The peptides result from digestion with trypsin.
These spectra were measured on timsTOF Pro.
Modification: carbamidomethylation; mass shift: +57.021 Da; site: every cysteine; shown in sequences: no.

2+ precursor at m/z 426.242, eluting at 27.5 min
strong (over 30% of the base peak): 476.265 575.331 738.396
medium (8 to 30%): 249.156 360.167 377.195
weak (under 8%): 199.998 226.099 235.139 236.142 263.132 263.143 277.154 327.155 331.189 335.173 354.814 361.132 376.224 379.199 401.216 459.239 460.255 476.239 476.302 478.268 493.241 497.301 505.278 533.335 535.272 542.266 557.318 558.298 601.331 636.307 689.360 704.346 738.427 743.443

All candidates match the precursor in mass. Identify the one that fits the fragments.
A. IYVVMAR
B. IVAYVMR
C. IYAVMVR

IYVVMAR (A).

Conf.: 98%
Matched peaks: 575.331: y5; 738.396: y6; 476.265: y4; 360.167: y3-NH3; 249.156: a2; 377.195: y3; 277.154: b2; 459.239: y4-NH3; 376.224: b3